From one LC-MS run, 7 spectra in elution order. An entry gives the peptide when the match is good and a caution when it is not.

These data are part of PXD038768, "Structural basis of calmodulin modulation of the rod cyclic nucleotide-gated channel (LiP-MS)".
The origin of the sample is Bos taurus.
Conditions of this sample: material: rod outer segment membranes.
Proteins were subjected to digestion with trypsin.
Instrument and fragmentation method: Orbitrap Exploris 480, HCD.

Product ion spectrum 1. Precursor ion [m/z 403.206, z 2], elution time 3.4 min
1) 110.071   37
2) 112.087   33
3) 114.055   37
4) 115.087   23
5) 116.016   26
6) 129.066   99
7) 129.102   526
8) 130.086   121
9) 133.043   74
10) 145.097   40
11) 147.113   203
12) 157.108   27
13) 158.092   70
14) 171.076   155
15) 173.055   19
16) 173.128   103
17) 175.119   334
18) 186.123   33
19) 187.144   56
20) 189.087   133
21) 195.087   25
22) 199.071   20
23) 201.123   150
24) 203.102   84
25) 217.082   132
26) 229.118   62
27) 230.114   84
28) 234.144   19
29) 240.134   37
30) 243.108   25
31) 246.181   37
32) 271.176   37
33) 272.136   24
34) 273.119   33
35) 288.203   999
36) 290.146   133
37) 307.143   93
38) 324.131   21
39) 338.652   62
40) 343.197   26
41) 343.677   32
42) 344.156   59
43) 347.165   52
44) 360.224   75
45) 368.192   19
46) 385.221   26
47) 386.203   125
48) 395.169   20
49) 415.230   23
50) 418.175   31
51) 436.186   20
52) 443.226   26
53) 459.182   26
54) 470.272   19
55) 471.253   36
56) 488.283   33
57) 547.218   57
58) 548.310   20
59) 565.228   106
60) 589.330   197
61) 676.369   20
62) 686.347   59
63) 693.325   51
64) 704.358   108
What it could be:
- TDTQNVK (prob. 99%)
Backbone bonds with an ion: 6 of 6 | Neutral mass: 804.397 Da | Cleavage: one end was not made by the enzyme
Assignments:
1) 110.071   37 (none)
2) 112.087   33 (none)
3) 114.055   37 (none)
4) 115.087   23 (none)
5) 116.016   26 (none)
6) 129.066   99 (none)
7) 129.102   526 (y(1)-H2O)
8) 130.086   121 (y(1)-NH3)
9) 133.043   74 (none)
10) 145.097   40 (none)
11) 147.113   203 (y(1))
12) 157.108   27 (none)
13) 158.092   70 (none)
14) 171.076   155 (none)
15) 173.055   19 (none)
16) 173.128   103 (none)
17) 175.119   334 (none)
18) 186.123   33 (none)
19) 187.144   56 (none)
20) 189.087   133 (a(2))
21) 195.087   25 (none)
22) 199.071   20 (b(2)-H2O)
23) 201.123   150 (none)
24) 203.102   84 (none)
25) 217.082   132 (b(2))
26) 229.118   62 (none)
27) 230.114   84 (none)
28) 234.144   19 (none)
29) 240.134   37 (none)
30) 243.108   25 (none)
31) 246.181   37 (y(2))
32) 271.176   37 (none)
33) 272.136   24 (none)
34) 273.119   33 (none)
35) 288.203   999 (none)
36) 290.146   133 (none)
37) 307.143   93 (none)
38) 324.131   21 (none)
39) 338.652   62 (none)
40) 343.197   26 (y(3)-NH3)
41) 343.677   32 (y(6)-H2O²⁺)
42) 344.156   59 (internal-TQN)
43) 347.165   52 (none)
44) 360.224   75 (y(3))
45) 368.192   19 (none)
46) 385.221   26 (none)
47) 386.203   125 (none)
48) 395.169   20 (none)
49) 415.230   23 (none)
50) 418.175   31 (none)
51) 436.186   20 (none)
52) 443.226   26 (internal-TQNV)
53) 459.182   26 (internal-DTQN)
54) 470.272   19 (y(4)-H2O)
55) 471.253   36 (y(4)-NH3)
56) 488.283   33 (y(4))
57) 547.218   57 (none)
58) 548.310   20 (none)
59) 565.228   106 (none)
60) 589.330   197 (y(5))
61) 676.369   20 (none)
62) 686.347   59 (y(6)-H2O)
63) 693.325   51 (none)
64) 704.358   108 (y(6))

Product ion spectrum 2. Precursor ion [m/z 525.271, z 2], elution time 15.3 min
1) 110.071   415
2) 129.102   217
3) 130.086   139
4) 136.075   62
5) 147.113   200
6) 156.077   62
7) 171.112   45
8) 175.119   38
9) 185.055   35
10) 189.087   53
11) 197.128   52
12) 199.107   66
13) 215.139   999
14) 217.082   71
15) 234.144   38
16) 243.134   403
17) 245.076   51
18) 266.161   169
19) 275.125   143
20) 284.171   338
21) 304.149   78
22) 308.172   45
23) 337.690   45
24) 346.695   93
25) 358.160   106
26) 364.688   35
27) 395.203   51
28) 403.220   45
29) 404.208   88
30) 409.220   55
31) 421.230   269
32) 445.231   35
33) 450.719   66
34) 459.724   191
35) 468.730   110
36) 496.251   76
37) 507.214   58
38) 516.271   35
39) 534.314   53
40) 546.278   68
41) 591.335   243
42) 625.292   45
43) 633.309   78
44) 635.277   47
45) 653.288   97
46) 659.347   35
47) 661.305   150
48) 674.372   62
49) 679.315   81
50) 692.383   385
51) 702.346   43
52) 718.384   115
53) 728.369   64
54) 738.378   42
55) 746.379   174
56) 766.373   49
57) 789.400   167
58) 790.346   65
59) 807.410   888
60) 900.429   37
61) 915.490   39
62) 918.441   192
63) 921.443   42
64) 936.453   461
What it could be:
- LEDTGLHHK (prob. 99%)
Backbone bonds with an ion: 8 of 8 | Neutral mass: 1048.527 Da | Cleavage: one end was not made by the enzyme
Assignments:
1) 110.071   415 (immonium H)
2) 129.102   217 (y(1)-H2O)
3) 130.086   139 (y(1)-NH3)
4) 136.075   62 (none)
5) 147.113   200 (y(1))
6) 156.077   62 (none)
7) 171.112   45 (internal-GL)
8) 175.119   38 (none)
9) 185.055   35 (none)
10) 189.087   53 (internal-DT-CO)
11) 197.128   52 (none)
12) 199.107   66 (none)
13) 215.139   999 (a(2))
14) 217.082   71 (internal-DT)
15) 234.144   38 (none)
16) 243.134   403 (b(2))
17) 245.076   51 (internal-ED)
18) 266.161   169 (y(2)-H2O)
19) 275.125   143 (internal-HH)
20) 284.171   338 (y(2))
21) 304.149   78 (none)
22) 308.172   45 (internal-GLH)
23) 337.690   45 (y(6)-H2O²⁺)
24) 346.695   93 (y(6)²⁺)
25) 358.160   106 (b(3))
26) 364.688   35 (none)
27) 395.203   51 (y(7)-H2O²⁺)
28) 403.220   45 (y(3)-H2O)
29) 404.208   88 (y(7)²⁺)
30) 409.220   55 (internal-TGLH)
31) 421.230   269 (y(3))
32) 445.231   35 (internal-GLHH)
33) 450.719   66 (none)
34) 459.724   191 (y(8)-H2O²⁺)
35) 468.730   110 (y(8)²⁺)
36) 496.251   76 (none)
37) 507.214   58 (none)
38) 516.271   35 (parent-H2O²⁺)
39) 534.314   53 (y(4))
40) 546.278   68 (none)
41) 591.335   243 (y(5))
42) 625.292   45 (none)
43) 633.309   78 (none)
44) 635.277   47 (none)
45) 653.288   97 (none)
46) 659.347   35 (none)
47) 661.305   150 (none)
48) 674.372   62 (y(6)-H2O)
49) 679.315   81 (none)
50) 692.383   385 (y(6))
51) 702.346   43 (none)
52) 718.384   115 (none)
53) 728.369   64 (none)
54) 738.378   42 (a(7))
55) 746.379   174 (none)
56) 766.373   49 (b(7))
57) 789.400   167 (y(7)-H2O)
58) 790.346   65 (none)
59) 807.410   888 (y(7))
60) 900.429   37 (none)
61) 915.490   39 (none)
62) 918.441   192 (y(8)-H2O)
63) 921.443   42 (none)
64) 936.453   461 (y(8))

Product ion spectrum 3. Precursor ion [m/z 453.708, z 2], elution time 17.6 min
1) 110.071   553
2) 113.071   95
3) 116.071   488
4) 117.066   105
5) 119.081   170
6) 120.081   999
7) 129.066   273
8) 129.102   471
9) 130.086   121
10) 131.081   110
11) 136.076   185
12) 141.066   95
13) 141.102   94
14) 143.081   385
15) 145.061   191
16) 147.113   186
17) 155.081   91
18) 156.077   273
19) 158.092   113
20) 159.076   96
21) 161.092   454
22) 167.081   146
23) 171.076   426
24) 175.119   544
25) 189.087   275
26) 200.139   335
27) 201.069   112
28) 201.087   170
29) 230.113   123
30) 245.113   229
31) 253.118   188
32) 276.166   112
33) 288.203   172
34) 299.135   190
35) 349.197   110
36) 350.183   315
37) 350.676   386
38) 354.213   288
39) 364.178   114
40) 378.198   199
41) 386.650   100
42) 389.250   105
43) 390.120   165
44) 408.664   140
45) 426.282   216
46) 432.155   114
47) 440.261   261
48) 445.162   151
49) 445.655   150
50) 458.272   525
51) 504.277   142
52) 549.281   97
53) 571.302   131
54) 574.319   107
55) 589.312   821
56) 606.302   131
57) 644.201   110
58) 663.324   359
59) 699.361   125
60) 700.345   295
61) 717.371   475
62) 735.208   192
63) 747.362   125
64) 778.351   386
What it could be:
- GADGGC[Carbamidomethyl]ITR (prob. 90%)
Backbone bonds with an ion: 7 of 8 | Neutral mass: 905.401 Da | Cleavage: one end was not made by the enzyme
Assignments:
1) 110.071   553 (none)
2) 113.071   95 (none)
3) 116.071   488 (none)
4) 117.066   105 (none)
5) 119.081   170 (none)
6) 120.081   999 (none)
7) 129.066   273 (b(2))
8) 129.102   471 (none)
9) 130.086   121 (none)
10) 131.081   110 (none)
11) 136.076   185 (none)
12) 141.066   95 (none)
13) 141.102   94 (none)
14) 143.081   385 (none)
15) 145.061   191 (none)
16) 147.113   186 (none)
17) 155.081   91 (none)
18) 156.077   273 (none)
19) 158.092   113 (y(1)-NH3)
20) 159.076   96 (none)
21) 161.092   454 (none)
22) 167.081   146 (none)
23) 171.076   426 (none)
24) 175.119   544 (y(1))
25) 189.087   275 (none)
26) 200.139   335 (none)
27) 201.069   112 (none)
28) 201.087   170 (none)
29) 230.113   123 (none)
30) 245.113   229 (none)
31) 253.118   188 (none)
32) 276.166   112 (y(2))
33) 288.203   172 (none)
34) 299.135   190 (none)
35) 349.197   110 (none)
36) 350.183   315 (none)
37) 350.676   386 (none)
38) 354.213   288 (none)
39) 364.178   114 (none)
40) 378.198   199 (none)
41) 386.650   100 (none)
42) 389.250   105 (y(3))
43) 390.120   165 (none)
44) 408.664   140 (none)
45) 426.282   216 (none)
46) 432.155   114 (none)
47) 440.261   261 (none)
48) 445.162   151 (none)
49) 445.655   150 (none)
50) 458.272   525 (none)
51) 504.277   142 (none)
52) 549.281   97 (y(4))
53) 571.302   131 (none)
54) 574.319   107 (none)
55) 589.312   821 (none)
56) 606.302   131 (y(5))
57) 644.201   110 (none)
58) 663.324   359 (y(6))
59) 699.361   125 (none)
60) 700.345   295 (none)
61) 717.371   475 (none)
62) 735.208   192 (none)
63) 747.362   125 (none)
64) 778.351   386 (y(7))

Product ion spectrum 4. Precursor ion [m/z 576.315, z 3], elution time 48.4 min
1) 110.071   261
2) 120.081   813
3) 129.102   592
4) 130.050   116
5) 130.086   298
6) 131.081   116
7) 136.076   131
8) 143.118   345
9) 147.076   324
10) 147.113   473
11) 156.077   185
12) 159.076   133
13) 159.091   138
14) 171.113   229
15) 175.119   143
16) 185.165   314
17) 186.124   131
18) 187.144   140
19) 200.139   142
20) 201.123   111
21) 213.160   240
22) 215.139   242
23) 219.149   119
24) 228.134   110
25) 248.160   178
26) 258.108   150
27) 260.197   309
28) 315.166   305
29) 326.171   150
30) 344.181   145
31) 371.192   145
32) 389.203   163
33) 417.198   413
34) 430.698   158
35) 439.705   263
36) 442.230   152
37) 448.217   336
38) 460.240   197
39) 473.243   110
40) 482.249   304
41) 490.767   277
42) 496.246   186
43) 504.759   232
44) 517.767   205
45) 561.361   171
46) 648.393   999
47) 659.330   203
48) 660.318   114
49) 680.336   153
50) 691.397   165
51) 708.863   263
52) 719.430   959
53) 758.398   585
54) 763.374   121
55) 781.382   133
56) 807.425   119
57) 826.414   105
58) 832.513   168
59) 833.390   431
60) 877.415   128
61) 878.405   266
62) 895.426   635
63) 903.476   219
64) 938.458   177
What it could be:
- [Carbamidomethyl]-IKHEDTNLASSTIIK (prob. 45%)
- IKH[Carbamidomethyl]EDTNLASSTIIK (prob. 20%)
- another sequence or form (prob. 35%)
Neutral mass: 1725.923 Da
Assignments, taking the likeliest candidate:
1) 110.071   261 (immonium H)
2) 120.081   813 (none)
3) 129.102   592 (y(1)-H2O)
4) 130.050   116 (none)
5) 130.086   298 (y(1)-NH3)
6) 131.081   116 (internal-AS-CO)
7) 136.076   131 (none)
8) 143.118   345 (a(1))
9) 147.076   324 (none)
10) 147.113   473 (y(1))
11) 156.077   185 (none)
12) 159.076   133 (internal-AS)
13) 159.091   138 (none)
14) 171.113   229 (b(1))
15) 175.119   143 (none)
16) 185.165   314 (none)
17) 186.124   131 (none)
18) 187.144   140 (y(3)²⁺)
19) 200.139   142 (internal-NL-CO)
20) 201.123   111 (none)
21) 213.160   240 (none)
22) 215.139   242 (internal-TI)
23) 219.149   119 (none)
24) 228.134   110 (internal-NL)
25) 248.160   178 (none)
26) 258.108   150 (none)
27) 260.197   309 (y(2))
28) 315.166   305 (none)
29) 326.171   150 (none)
30) 344.181   145 (none)
31) 371.192   145 (none)
32) 389.203   163 (internal-SSTI)
33) 417.198   413 (none)
34) 430.698   158 (none)
35) 439.705   263 (b(7)-NH3²⁺)
36) 442.230   152 (none)
37) 448.217   336 (b(7)²⁺)
38) 460.240   197 (none)
39) 473.243   110 (none)
40) 482.249   304 (none)
41) 490.767   277 (none)
42) 496.246   186 (b(8)-NH3²⁺)
43) 504.759   232 (b(8)²⁺)
44) 517.767   205 (none)
45) 561.361   171 (y(5))
46) 648.393   999 (y(6))
47) 659.330   203 (none)
48) 660.318   114 (none)
49) 680.336   153 (b(5))
50) 691.397   165 (none)
51) 708.863   263 (none)
52) 719.430   959 (y(7))
53) 758.398   585 (none)
54) 763.374   121 (b(6)-H2O)
55) 781.382   133 (b(6))
56) 807.425   119 (none)
57) 826.414   105 (none)
58) 832.513   168 (y(8))
59) 833.390   431 (none)
60) 877.415   128 (b(7)-H2O)
61) 878.405   266 (b(7)-NH3)
62) 895.426   635 (b(7))
63) 903.476   219 (none)
64) 938.458   177 (none)

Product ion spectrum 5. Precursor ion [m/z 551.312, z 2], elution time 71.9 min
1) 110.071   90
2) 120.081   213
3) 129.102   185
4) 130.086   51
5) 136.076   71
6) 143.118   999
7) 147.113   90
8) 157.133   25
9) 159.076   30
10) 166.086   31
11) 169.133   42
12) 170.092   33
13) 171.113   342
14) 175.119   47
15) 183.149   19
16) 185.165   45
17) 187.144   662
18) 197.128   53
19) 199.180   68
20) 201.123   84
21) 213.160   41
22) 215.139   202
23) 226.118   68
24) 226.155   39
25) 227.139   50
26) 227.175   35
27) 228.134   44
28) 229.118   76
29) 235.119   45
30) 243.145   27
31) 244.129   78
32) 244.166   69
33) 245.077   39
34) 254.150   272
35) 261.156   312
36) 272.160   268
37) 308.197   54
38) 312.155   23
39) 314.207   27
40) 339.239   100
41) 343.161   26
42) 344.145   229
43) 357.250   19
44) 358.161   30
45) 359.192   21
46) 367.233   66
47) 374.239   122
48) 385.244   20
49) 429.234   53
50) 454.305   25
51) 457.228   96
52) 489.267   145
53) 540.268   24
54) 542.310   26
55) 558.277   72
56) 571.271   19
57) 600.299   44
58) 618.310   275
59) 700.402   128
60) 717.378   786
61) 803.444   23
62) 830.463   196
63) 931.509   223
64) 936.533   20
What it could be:
- GITIVEDINK (prob. 99%)
Backbone bonds with an ion: 8 of 9 | Neutral mass: 1100.609 Da | Cleavage: one end was not made by the enzyme
Assignments:
1) 110.071   90 (none)
2) 120.081   213 (none)
3) 129.102   185 (y(1)-H2O)
4) 130.086   51 (y(1)-NH3)
5) 136.076   71 (none)
6) 143.118   999 (a(2))
7) 147.113   90 (y(1))
8) 157.133   25 (none)
9) 159.076   30 (none)
10) 166.086   31 (none)
11) 169.133   42 (none)
12) 170.092   33 (none)
13) 171.113   342 (b(2))
14) 175.119   47 (none)
15) 183.149   19 (none)
16) 185.165   45 (internal-IV-CO)
17) 187.144   662 (internal-IT-CO)
18) 197.128   53 (internal-IT-H2O)
19) 199.180   68 (none)
20) 201.123   84 (internal-VE-CO)
21) 213.160   41 (internal-IV)
22) 215.139   202 (internal-IT)
23) 226.118   68 (none)
24) 226.155   39 (none)
25) 227.139   50 (none)
26) 227.175   35 (none)
27) 228.134   44 (internal-IN)
28) 229.118   76 (internal-VE)
29) 235.119   45 (none)
30) 243.145   27 (y(2)-H2O)
31) 244.129   78 (y(2)-NH3)
32) 244.166   69 (a(3))
33) 245.077   39 (internal-ED)
34) 254.150   272 (b(3)-H2O)
35) 261.156   312 (y(2))
36) 272.160   268 (b(3))
37) 308.197   54 (none)
38) 312.155   23 (none)
39) 314.207   27 (internal-TIV)
40) 339.239   100 (none)
41) 343.161   26 (internal-DIN)
42) 344.145   229 (internal-VED)
43) 357.250   19 (a(4))
44) 358.161   30 (internal-EDI)
45) 359.192   21 (y(6)²⁺)
46) 367.233   66 (b(4)-H2O)
47) 374.239   122 (y(3))
48) 385.244   20 (b(4))
49) 429.234   53 (none)
50) 454.305   25 (none)
51) 457.228   96 (internal-IVED)
52) 489.267   145 (y(4))
53) 540.268   24 (none)
54) 542.310   26 (parent-H2O²⁺)
55) 558.277   72 (none)
56) 571.271   19 (none)
57) 600.299   44 (y(5)-H2O)
58) 618.310   275 (y(5))
59) 700.402   128 (none)
60) 717.378   786 (y(6))
61) 803.444   23 (none)
62) 830.463   196 (y(7))
63) 931.509   223 (y(8))
64) 936.533   20 (none)

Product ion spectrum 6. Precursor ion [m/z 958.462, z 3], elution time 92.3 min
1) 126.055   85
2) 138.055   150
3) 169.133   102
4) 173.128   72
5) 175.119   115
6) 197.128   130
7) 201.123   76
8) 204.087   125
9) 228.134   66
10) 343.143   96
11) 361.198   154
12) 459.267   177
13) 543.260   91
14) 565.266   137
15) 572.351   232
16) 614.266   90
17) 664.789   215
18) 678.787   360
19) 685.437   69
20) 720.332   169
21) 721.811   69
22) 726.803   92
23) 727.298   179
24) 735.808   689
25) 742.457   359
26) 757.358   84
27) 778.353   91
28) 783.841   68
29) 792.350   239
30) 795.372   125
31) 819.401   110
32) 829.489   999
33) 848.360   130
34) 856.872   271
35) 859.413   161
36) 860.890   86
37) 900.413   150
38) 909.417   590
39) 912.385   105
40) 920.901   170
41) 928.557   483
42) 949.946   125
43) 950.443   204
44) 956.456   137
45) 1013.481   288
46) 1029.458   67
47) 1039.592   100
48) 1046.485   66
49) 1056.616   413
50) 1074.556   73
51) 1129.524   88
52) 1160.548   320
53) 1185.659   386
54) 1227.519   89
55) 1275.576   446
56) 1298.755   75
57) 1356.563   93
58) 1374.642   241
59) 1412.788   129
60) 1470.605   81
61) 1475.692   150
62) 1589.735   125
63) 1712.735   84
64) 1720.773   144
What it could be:
- H[Oxidation]DIIGEFKVPMNTVDFGHVTEEWR picked at isotope +1 (prob. 85%)
- HDIIGEFKVPM[Oxidation]NTVDFGHVTEEWR picked at isotope +1 (prob. 10%)
Backbone bonds with an ion: 13 of 23 | Neutral mass: 2872.364 Da (M+1 peak)
Assignments, taking the likeliest candidate:
1) 126.055   85 (none)
2) 138.055   150 (none)
3) 169.133   102 (none)
4) 173.128   72 (none)
5) 175.119   115 (y(1))
6) 197.128   130 (none)
7) 201.123   76 (none)
8) 204.087   125 (none)
9) 228.134   66 (none)
10) 343.143   96 (internal-PMN)
11) 361.198   154 (y(2))
12) 459.267   177 (none)
13) 543.260   91 (internal-PMNTV)
14) 565.266   137 (none)
15) 572.351   232 (none)
16) 614.266   90 (none)
17) 664.789   215 (none)
18) 678.787   360 (none)
19) 685.437   69 (none)
20) 720.332   169 (y(5))
21) 721.811   69 (none)
22) 726.803   92 (none)
23) 727.298   179 (none)
24) 735.808   689 (none)
25) 742.457   359 (none)
26) 757.358   84 (none)
27) 778.353   91 (none)
28) 783.841   68 (none)
29) 792.350   239 (none)
30) 795.372   125 (y(13)²⁺)
31) 819.401   110 (y(6))
32) 829.489   999 (none)
33) 848.360   130 (none)
34) 856.872   271 (none)
35) 859.413   161 (none)
36) 860.890   86 (y(14)²⁺)
37) 900.413   150 (y(15)-H2O²⁺)
38) 909.417   590 (y(15)²⁺)
39) 912.385   105 (none)
40) 920.901   170 (none)
41) 928.557   483 (none)
42) 949.946   125 (none)
43) 950.443   204 (b(17)-NH3²⁺)
44) 956.456   137 (y(7))
45) 1013.481   288 (y(8))
46) 1029.458   67 (none)
47) 1039.592   100 (none)
48) 1046.485   66 (none)
49) 1056.616   413 (none)
50) 1074.556   73 (none)
51) 1129.524   88 (none)
52) 1160.548   320 (y(9))
53) 1185.659   386 (none)
54) 1227.519   89 (none)
55) 1275.576   446 (y(10))
56) 1298.755   75 (none)
57) 1356.563   93 (none)
58) 1374.642   241 (y(11))
59) 1412.788   129 (none)
60) 1470.605   81 (none)
61) 1475.692   150 (y(12))
62) 1589.735   125 (y(13))
63) 1712.735   84 (none)
64) 1720.773   144 (y(14))

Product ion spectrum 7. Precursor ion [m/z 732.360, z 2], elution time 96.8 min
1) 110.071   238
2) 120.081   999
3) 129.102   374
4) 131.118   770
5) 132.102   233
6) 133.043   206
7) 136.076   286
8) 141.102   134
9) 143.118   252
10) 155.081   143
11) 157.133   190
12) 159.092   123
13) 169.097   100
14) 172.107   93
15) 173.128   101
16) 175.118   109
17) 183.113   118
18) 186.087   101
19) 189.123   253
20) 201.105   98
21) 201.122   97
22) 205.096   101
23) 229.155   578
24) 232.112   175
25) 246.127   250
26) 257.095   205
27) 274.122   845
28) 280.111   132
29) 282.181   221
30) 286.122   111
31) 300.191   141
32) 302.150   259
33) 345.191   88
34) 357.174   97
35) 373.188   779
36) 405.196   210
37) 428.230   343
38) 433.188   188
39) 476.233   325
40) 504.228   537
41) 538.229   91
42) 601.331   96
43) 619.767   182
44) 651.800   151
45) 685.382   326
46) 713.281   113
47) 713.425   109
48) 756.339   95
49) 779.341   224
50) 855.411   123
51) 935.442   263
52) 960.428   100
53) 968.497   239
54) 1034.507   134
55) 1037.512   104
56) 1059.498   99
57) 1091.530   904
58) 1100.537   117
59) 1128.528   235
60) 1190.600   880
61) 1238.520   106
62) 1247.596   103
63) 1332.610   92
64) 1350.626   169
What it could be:
- LC[Carbamidomethyl]VGVRPGEC[Carbamidomethyl]FGL (prob. 99%)
Backbone bonds with an ion: 10 of 12 | Neutral mass: 1462.705 Da | Cleavage: one end was not made by the enzyme
Assignments:
1) 110.071   238 (none)
2) 120.081   999 (immonium F)
3) 129.102   374 (none)
4) 131.118   770 (none)
5) 132.102   233 (y(1))
6) 133.043   206 (immonium C(cam))
7) 136.076   286 (none)
8) 141.102   134 (none)
9) 143.118   252 (none)
10) 155.081   143 (internal-PG)
11) 157.133   190 (none)
12) 159.092   123 (none)
13) 169.097   100 (none)
14) 172.107   93 (none)
15) 173.128   101 (none)
16) 175.118   109 (none)
17) 183.113   118 (none)
18) 186.087   101 (none)
19) 189.123   253 (y(2))
20) 201.105   98 (none)
21) 201.122   97 (none)
22) 205.096   101 (internal-FG)
23) 229.155   578 (none)
24) 232.112   175 (none)
25) 246.127   250 (a(2))
26) 257.095   205 (none)
27) 274.122   845 (b(2))
28) 280.111   132 (none)
29) 282.181   221 (none)
30) 286.122   111 (none)
31) 300.191   141 (none)
32) 302.150   259 (none)
33) 345.191   88 (none)
34) 357.174   97 (none)
35) 373.188   779 (b(3))
36) 405.196   210 (none)
37) 428.230   343 (none)
38) 433.188   188 (none)
39) 476.233   325 (none)
40) 504.228   537 (none)
41) 538.229   91 (none)
42) 601.331   96 (none)
43) 619.767   182 (none)
44) 651.800   151 (none)
45) 685.382   326 (b(6))
46) 713.281   113 (none)
47) 713.425   109 (none)
48) 756.339   95 (none)
49) 779.341   224 (y(7))
50) 855.411   123 (none)
51) 935.442   263 (y(8))
52) 960.428   100 (none)
53) 968.497   239 (b(9))
54) 1034.507   134 (y(9))
55) 1037.512   104 (none)
56) 1059.498   99 (none)
57) 1091.530   904 (y(10))
58) 1100.537   117 (a(10))
59) 1128.528   235 (b(10))
60) 1190.600   880 (y(11))
61) 1238.520   106 (none)
62) 1247.596   103 (none)
63) 1332.610   92 (b(12))
64) 1350.626   169 (y(12))